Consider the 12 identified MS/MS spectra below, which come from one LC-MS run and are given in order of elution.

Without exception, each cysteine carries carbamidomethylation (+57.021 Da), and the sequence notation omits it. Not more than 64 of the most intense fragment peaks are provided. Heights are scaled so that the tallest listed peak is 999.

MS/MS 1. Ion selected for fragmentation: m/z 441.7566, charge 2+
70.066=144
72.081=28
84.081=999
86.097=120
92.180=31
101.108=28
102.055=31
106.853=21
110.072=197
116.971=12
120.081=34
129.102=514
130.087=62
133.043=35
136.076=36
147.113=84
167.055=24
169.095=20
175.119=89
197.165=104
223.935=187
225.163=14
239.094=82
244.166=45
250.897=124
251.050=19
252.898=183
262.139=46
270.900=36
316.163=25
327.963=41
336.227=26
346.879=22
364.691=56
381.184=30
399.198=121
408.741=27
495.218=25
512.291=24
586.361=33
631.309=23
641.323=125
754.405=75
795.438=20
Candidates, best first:
  KIELHDK (99%)
Modifications: none
Cleavages seen: 5 of 6
Measured neutral mass: 881.499 Da
Residues whose order the peaks leave open: E3-L4
Matched peaks: 84.081 (imm(K-NH3)) | 86.097 (imm(L/I)) | 101.108 (a1) | 102.055 (imm(E)) | 110.072 (imm(H)) | 129.102 (y1-H2O) | 130.087 (y1-NH3) | 147.113 (y1) | 225.163 (b2-NH3) | 262.139 (y2) | 381.184 (y3-H2O) | 399.198 (y3) | 495.218 (int. ELHD) | 641.323 (y5) | 754.405 (y6)

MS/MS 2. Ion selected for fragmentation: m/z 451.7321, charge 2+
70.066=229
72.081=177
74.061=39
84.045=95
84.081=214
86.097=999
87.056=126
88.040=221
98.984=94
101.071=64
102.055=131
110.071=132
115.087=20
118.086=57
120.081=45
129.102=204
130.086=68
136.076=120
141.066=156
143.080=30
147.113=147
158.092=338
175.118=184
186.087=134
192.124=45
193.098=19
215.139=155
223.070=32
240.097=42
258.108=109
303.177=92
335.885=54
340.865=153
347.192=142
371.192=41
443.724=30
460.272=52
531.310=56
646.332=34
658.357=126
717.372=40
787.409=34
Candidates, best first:
  NAADAIAEK (99%)
Modifications: none
Cleavages seen: 6 of 8
Measured neutral mass: 901.450 Da
Residues whose order the peaks leave open: N1-A2, A7-E8
Matched peaks: 84.045 (imm(E-H2O)) | 84.081 (imm(K-NH3)) | 86.097 (imm(L/I)) | 87.056 (a1) | 88.040 (imm(D)) | 102.055 (imm(E)) | 115.087 (int. AA-CO) | 129.102 (y1-H2O) | 130.086 (y1-NH3) | 143.080 (int. AA) | 147.113 (y1) | 158.092 (a2) | 186.087 (b2) | 240.097 (b3-NH3) | 258.108 (int. AAD) | 347.192 (y3) | 371.192 (int. ADAI) | 460.272 (y4) | 531.310 (y5) | 646.332 (y6) | 717.372 (y7)

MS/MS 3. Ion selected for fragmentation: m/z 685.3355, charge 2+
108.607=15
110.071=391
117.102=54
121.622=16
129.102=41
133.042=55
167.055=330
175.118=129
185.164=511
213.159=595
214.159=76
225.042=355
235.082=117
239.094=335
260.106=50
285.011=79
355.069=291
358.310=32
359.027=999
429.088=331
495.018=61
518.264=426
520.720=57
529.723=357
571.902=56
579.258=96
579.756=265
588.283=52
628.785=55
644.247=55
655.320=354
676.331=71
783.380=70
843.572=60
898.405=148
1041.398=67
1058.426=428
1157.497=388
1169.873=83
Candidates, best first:
  LVVCDQHGSQAR (99%)
Modifications: only the fixed ones
Cleavages seen: 8 of 11
Measured neutral mass: 1368.656 Da
Residues whose order the peaks leave open: G8-A11
Matched peaks: 110.071 (imm(H)) | 133.042 (imm(C(cam))) | 175.118 (y1) | 185.164 (a2) | 213.159 (b2) | 260.106 (int. VC) | 518.264 (y5) | 520.720 (y9-H2O++) | 529.723 (y9++) | 579.258 (y10++) | 628.785 (y11++) | 655.320 (y6) | 676.331 (prec-H2O++) | 783.380 (y7) | 898.405 (y8) | 1041.398 (y9-NH3) | 1058.426 (y9) | 1157.497 (y10)

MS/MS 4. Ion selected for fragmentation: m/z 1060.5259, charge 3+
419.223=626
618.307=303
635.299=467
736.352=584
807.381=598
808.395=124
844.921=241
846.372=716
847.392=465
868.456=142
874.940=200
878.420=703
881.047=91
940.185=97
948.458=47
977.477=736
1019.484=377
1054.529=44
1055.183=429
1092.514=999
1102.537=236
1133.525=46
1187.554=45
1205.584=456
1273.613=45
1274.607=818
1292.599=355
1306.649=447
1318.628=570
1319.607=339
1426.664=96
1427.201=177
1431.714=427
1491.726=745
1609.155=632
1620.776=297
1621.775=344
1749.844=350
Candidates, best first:
  KSISSDQTTANANIKEGQTIDVAATSESNAK (99%)
Modifications: none
Cleavages seen: 17 of 30
Measured neutral mass: 3178.556 Da
Residues whose order the peaks leave open: K1-D6, Q7-T9, A12-N13, G17-Q18, S26-E27, S28-K31
Matched peaks: 419.223 (y4) | 618.307 (b6) | 635.299 (y6) | 736.352 (y7) | 807.381 (y8) | 844.921 (b16++) | 874.940 (y17++) | 878.420 (y9) | 948.458 (b9) | 977.477 (y10) | 1019.484 (b10) | 1054.529 (prec-H2O+++) | 1092.514 (y11) | 1133.525 (b11) | 1187.554 (b12-NH3) | 1205.584 (y12) | 1306.649 (y13) | 1318.628 (b13) | 1431.714 (b14) | 1491.726 (y15) | 1620.776 (y16) | 1621.775 (y16 iso1)

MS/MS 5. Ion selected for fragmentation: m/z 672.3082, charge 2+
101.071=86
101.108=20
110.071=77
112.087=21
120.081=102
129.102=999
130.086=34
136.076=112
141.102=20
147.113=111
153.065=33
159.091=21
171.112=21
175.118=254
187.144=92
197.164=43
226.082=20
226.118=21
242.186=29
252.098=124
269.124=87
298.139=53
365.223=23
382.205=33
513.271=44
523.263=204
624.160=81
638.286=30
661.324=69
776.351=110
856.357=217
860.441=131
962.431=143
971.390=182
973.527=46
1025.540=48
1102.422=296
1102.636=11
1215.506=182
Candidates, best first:
  KLMDSMDSFNR (99%)
Modifications: none
Cleavages seen: 7 of 10
Protein's organism: Arabidopsis thaliana
Measured neutral mass: 1342.602 Da
Residues whose order the peaks leave open: S5-M6, S8-N10
Matched peaks: 101.108 (a1) | 112.087 (imm(R-NH3)) | 120.081 (imm(F)) | 175.118 (y1) | 242.186 (b2) | 523.263 (y4) | 638.286 (y5) | 856.357 (y7) | 971.390 (y8) | 1102.422 (y9) | 1215.506 (y10)

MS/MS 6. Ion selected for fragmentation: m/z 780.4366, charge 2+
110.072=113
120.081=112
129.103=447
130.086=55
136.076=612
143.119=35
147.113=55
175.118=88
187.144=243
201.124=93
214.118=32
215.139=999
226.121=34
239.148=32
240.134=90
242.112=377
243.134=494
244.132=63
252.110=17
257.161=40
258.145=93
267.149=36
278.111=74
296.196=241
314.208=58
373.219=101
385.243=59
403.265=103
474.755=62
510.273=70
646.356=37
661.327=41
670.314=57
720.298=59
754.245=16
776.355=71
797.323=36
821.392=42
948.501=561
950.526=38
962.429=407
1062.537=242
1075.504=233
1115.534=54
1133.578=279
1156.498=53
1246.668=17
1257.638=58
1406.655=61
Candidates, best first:
  ISLLANPNQVHPTR (99%)
Modifications: none
Cleavages seen: 8 of 13
Measured neutral mass: 1558.859 Da
Residues whose order the peaks leave open: I1-S2, P7-V10, P12-T13
Matched peaks: 110.072 (imm(H)) | 175.118 (y1) | 201.124 (b2) | 296.196 (b3-H2O) | 314.208 (b3) | 373.219 (y3) | 385.243 (int. SLLA) | 474.755 (y8++) | 510.273 (y4) | 948.501 (y8) | 1062.537 (y9) | 1133.578 (y10) | 1246.668 (y11)

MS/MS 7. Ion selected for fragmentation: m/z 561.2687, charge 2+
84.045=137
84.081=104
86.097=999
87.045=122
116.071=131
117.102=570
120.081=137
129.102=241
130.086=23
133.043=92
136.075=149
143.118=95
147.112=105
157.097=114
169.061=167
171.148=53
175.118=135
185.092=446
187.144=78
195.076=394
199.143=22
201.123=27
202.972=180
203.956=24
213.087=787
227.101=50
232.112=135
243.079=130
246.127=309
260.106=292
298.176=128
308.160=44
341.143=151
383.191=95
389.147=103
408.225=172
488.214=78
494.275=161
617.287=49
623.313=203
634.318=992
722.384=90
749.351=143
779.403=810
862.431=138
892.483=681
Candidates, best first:
  VCLDPENFK (99%)
Modifications: only the fixed ones
Cleavages seen: 5 of 8
Measured neutral mass: 1120.523 Da
Residues whose order the peaks leave open: V1-C2, P5-E6, N7-F8
Matched peaks: 84.045 (imm(E-H2O)) | 84.081 (imm(K-NH3)) | 86.097 (imm(L/I)) | 120.081 (imm(F)) | 129.102 (y1-H2O) | 130.086 (y1-NH3) | 133.043 (imm(C(cam))) | 147.112 (y1) | 232.112 (a2) | 260.106 (b2) | 341.143 (int. PEN) | 389.147 (int. CLD) | 408.225 (y3) | 488.214 (b4) | 617.287 (y5-NH3) | 634.318 (y5) | 749.351 (y6) | 862.431 (y7)

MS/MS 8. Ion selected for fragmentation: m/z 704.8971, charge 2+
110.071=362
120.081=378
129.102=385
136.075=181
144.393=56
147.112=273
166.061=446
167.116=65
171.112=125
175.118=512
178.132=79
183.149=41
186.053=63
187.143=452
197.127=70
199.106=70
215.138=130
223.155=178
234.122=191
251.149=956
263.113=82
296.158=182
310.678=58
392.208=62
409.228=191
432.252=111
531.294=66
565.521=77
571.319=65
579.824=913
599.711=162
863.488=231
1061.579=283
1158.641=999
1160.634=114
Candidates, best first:
  LHPPTPLMLPHR (90%)
Modifications: none
Cleavages seen: 5 of 11
Protein's organism: Arabidopsis thaliana
Measured neutral mass: 1407.780 Da
Residues whose order the peaks leave open: L1-H2, P4-T5, P6-L9, P10-H11
Matched peaks: 110.071 (imm(H)) | 171.112 (int. PT-CO) | 175.118 (y1) | 199.106 (int. PT) | 223.155 (a2) | 251.149 (b2) | 296.158 (int. PPT) | 409.228 (y3) | 432.252 (y7++) | 531.294 (y9++) | 579.824 (y10++) | 863.488 (y7) | 1061.579 (y9) | 1158.641 (y10)

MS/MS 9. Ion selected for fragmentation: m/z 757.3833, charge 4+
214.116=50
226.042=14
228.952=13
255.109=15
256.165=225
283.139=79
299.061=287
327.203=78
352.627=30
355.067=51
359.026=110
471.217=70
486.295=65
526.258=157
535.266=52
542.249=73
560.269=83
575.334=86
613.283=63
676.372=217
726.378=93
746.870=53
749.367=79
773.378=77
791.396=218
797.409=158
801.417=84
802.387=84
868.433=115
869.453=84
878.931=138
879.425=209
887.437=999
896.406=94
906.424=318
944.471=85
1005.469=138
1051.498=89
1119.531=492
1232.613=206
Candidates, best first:
  ALAAQEAAAANSAIPGQGTTINVDDTSGGAKR (90%)
Modifications: none
Cleavages seen: 11 of 31
Protein's organism: Arabidopsis thaliana
Measured neutral mass: 3025.504 Da
Residues whose order the peaks leave open: A1-A3, Q5-A8, A10-I14, P15-T20, N22-V23, S27-R32
Matched peaks: 214.116 (int. NV) | 256.165 (b3) | 283.139 (int. PGQ) | 327.203 (b4) | 560.269 (y11++) | 575.334 (y6) | 676.372 (y7) | 726.378 (b8) | 773.378 (y8-H2O) | 791.396 (y8) | 797.409 (b9) | 878.931 (y18-NH3++) | 879.425 (y18-NH3++ iso1) | 887.437 (y18++) | 906.424 (y9) | 1051.498 (b12-H2O) | 1119.531 (y11) | 1232.613 (y12)

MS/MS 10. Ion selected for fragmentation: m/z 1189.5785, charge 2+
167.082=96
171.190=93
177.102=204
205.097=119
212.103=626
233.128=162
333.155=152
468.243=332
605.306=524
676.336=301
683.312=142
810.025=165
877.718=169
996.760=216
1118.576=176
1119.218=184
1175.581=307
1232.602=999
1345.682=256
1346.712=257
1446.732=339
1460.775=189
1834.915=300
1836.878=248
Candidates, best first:
  GFQPNPYQTLGGGANTVAHGYTK (99%)
Modifications: none
Cleavages seen: 11 of 22
Measured neutral mass: 2377.142 Da
Residues whose order the peaks leave open: G1-F2, P4-N5, P6-Q8, G13-V17, G20-K23
Matched peaks: 177.102 (a2) | 205.097 (b2) | 212.103 (int. PN) | 333.155 (b3) | 468.243 (y4) | 605.306 (y5) | 676.336 (y6) | 1118.576 (y11) | 1175.581 (y12) | 1232.602 (y13) | 1345.682 (y14) | 1446.732 (y15) | 1834.915 (y18)

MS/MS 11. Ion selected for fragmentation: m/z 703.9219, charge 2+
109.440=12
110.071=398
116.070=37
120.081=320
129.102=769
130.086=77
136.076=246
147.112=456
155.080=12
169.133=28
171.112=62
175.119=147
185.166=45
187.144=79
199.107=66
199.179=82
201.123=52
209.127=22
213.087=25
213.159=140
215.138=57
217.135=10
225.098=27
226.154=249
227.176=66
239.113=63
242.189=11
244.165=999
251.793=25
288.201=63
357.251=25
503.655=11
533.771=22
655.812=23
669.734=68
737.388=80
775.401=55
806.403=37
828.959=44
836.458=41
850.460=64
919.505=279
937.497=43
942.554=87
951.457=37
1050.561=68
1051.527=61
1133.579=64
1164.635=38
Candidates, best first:
  LLTHSNALSLLPK (99%)
Modifications: none
Cleavages seen: 7 of 12
Measured neutral mass: 1405.829 Da
Residues whose order the peaks leave open: T3-H4, S5-A7, L8-S9
Matched peaks: 110.071 (imm(H)) | 129.102 (y1-H2O) | 130.086 (y1-NH3) | 147.112 (y1) | 187.144 (int. LT-CO) | 199.179 (a2) | 201.123 (int. LS) | 215.138 (int. LT) | 225.098 (int. HS) | 226.154 (y2-H2O) | 227.176 (b2) | 239.113 (int. TH) | 244.165 (y2) | 357.251 (y3) | 737.388 (b7) | 919.505 (b9-H2O) | 937.497 (b9) | 942.554 (y9)

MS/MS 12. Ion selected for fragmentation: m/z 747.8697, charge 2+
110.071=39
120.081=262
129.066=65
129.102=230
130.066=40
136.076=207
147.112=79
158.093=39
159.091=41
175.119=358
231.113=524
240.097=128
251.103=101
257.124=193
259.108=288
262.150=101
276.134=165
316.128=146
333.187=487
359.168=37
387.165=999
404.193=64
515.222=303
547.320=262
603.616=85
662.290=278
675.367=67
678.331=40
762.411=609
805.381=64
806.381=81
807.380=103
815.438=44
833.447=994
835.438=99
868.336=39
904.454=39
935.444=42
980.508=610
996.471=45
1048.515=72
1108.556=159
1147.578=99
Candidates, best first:
  [-17.0265]-QFQQFASQTIASR (99%)
Modifications: cyclisation to pyroglutamate on the N-terminus
Cleavages seen: 10 of 12
Measured neutral mass: 1493.725 Da
Residues whose order the peaks leave open: Q1-F2, T9-I10
Matched peaks: 120.081 (imm(F)) | 158.093 (y1-NH3) | 175.119 (y1) | 231.113 (a2) | 257.124 (int. QQ) | 259.108 (b2) | 262.150 (y2) | 276.134 (int. FQ) | 333.187 (y3) | 359.168 (a3) | 387.165 (b3) | 404.193 (int. FQQ) | 515.222 (b4) | 547.320 (y5) | 662.290 (b5) | 675.367 (y6) | 762.411 (y7) | 815.438 (y8-H2O) | 833.447 (y8) | 980.508 (y9) | 1108.556 (y10)

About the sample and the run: Origin (species): Arabidopsis thaliana. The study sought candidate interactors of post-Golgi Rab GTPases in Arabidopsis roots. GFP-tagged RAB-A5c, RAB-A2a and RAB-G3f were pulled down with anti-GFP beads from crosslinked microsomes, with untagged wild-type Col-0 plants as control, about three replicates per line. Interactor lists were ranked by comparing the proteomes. Recorded for this sample: strain: Col-0; material: roots; treatment: naphthyl acetic acid; dose: 5 µM; time: 3 days after treatment (17 days growth); medium: 0.3x Murashige and Skoog, 1% sucrose, liquid; extract: anti-GFP co-immunoprecipitation of crosslinked microsomes. Protein digestion was performed with trypsin. Mass spectrometer: Q Exactive.